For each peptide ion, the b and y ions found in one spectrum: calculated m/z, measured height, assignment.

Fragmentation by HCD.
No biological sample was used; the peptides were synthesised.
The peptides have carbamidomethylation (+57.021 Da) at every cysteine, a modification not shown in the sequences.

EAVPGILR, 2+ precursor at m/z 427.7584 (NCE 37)
175.119 23 y1
201.087 39 b2
278.184 27 y5 2+
288.203 7 y2
300.155 1 b3
401.287 6 y3
458.309 49 y4
555.361 100 y5
654.430 5 y6
725.467 1 y7

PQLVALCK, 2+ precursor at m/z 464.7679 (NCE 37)
147.113 48 y1
226.119 96 b2
307.143 100 y2
339.203 34 b3
420.228 34 y3
438.271 9 b4
491.265 44 y4
509.308 11 b5
590.333 27 y5
622.392 3 b6
703.417 28 y6
831.476 12 y7

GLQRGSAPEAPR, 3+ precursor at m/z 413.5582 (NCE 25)
171.113 4 b2
172.108 1 y3 2+
175.119 2 y1
228.140 1 b4 2+
272.172 5 y2
285.156 100 y5 2+
299.171 1 b3
300.167 1 b6 2+
320.674 2 y6 2+
335.685 2 b7 2+
343.209 20 y3
384.212 4 b8 2+
448.733 1 b9 2+
455.272 2 b4
470.752 4 y9 2+
472.251 25 y4
512.294 1 b5
534.781 43 y10 2+
569.304 50 y5
591.323 1 y11 2+
599.326 8 b6
640.341 3 y6
670.363 51 b7
727.373 1 y7
784.395 1 y8
896.458 1 b9

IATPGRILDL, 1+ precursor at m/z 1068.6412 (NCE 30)
185.128 1 b2
286.176 1 b3
596.352 12 b6
629.398 1 y5
709.436 3 b7
783.472 10 y7
822.520 8 b8
884.520 2 y8
937.547 100 b9
955.557 60 y9

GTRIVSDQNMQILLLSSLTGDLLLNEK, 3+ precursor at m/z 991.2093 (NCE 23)
147.113 11 y1
276.155 15 y2
390.198 59 y3
428.262 5 b4
503.282 43 y4
527.330 12 b5
615.798 20 b11 2+
616.366 17 y5
672.340 47 b12 2+
701.893 7 y13 2+
728.882 62 b13 2+
729.389 36 b7
758.435 5 y14 2+
785.424 89 b14 2+
841.967 52 b15 2+
844.477 26 y7
857.448 8 b8
885.483 18 b16 2+
901.499 100 y8
928.999 9 b17 2+
985.541 94 b18 2+
1002.547 99 y9
1036.064 21 b19 2+
1115.631 36 y10
1122.089 9 b21 2+
1178.631 16 b22 2+
1202.663 42 y11
1235.173 10 b23 2+
1289.695 62 y12
1291.715 20 b24 2+
1343.674 13 b12
1402.779 20 y13
1456.758 9 b13
1515.863 14 y14

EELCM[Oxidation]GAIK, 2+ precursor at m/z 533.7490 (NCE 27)
147.113 41 y1
259.092 29 b2
260.197 21 y2
331.234 4 y3
348.164 34 y6 2+
388.255 34 y4
404.706 83 y7 2+
535.291 53 y5
695.321 100 y6
807.301 2 b7
808.406 64 y7
920.385 2 b8
937.448 3 y8